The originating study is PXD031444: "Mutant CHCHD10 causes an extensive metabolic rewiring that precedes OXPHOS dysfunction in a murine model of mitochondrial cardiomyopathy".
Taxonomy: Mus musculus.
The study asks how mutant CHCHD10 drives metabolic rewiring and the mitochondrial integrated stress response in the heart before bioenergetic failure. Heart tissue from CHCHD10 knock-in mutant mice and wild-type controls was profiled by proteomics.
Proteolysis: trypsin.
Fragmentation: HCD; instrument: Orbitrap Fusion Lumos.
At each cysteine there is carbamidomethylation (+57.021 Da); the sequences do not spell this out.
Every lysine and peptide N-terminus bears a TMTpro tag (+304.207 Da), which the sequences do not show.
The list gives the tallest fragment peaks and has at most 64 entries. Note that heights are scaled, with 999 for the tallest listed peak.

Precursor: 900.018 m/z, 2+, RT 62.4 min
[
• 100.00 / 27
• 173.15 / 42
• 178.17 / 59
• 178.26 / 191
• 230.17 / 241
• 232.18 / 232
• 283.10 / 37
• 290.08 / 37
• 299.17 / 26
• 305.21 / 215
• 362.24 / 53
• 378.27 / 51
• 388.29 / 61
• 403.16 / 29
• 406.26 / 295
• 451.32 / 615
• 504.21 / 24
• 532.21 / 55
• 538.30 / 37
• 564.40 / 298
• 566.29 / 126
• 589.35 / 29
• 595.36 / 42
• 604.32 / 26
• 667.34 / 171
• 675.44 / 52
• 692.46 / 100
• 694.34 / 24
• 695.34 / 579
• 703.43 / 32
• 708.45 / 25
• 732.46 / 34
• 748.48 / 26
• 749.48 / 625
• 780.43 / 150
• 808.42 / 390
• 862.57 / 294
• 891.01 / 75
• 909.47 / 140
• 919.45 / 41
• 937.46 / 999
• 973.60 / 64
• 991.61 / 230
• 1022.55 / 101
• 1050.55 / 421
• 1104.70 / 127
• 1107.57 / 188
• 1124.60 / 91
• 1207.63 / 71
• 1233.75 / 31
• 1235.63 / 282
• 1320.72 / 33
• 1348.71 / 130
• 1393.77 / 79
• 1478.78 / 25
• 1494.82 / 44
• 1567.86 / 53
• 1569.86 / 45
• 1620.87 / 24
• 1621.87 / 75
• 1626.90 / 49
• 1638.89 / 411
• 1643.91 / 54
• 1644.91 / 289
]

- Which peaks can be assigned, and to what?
  451.32 is y1 +K | 564.40 is y2 +L | 692.46 is y3 +Q | 749.48 is y4 +G | 862.57 is y5 +I | 991.61 is y6 +E | 1104.70 is y7 +I | 1233.75 is y8 +E | 1393.77 is y9 +C | 406.26 is b1 +T | 566.29 is b2 +C | 695.34 is b3 +E | 808.42 is b4 +I | 937.46 is b5 +E | 1050.55 is b6 +I | 1107.57 is b7 +G | 1235.63 is b8 +Q | 1348.71 is b9 +L | 675.44 is y3-17 | 732.46 is y4-17 | 973.60 is y6-18 | 919.45 is b5-18 | 378.27 is a1 | 538.30 is a2 | 667.34 is a3 | 780.43 is a4 | 909.47 is a5 | 1022.55 is a6 | 1207.63 is a8 | 1320.72 is a9 | 891.01 is parent-18^2+ | 290.08 is internal CE | 299.17 is internal IGQ | 403.16 is internal CEI | 532.21 is internal CEIE | 305.21 is intact tag

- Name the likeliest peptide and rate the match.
  TCEIEIGQLK, 0.99

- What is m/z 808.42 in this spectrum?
  The ion b4 gives the peak at m/z 808.42; it corresponds to the first 4 residues (TCEI), charge 1+.

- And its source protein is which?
  Titin (Ttn, A2ASS6), residues 29306 to 29315.

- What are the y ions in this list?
  y1, y2, y3, y4, y5, y6, y7, y8 and y9.

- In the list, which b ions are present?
  b1, b2, b3, b4, b5, b6, b7, b8 and b9.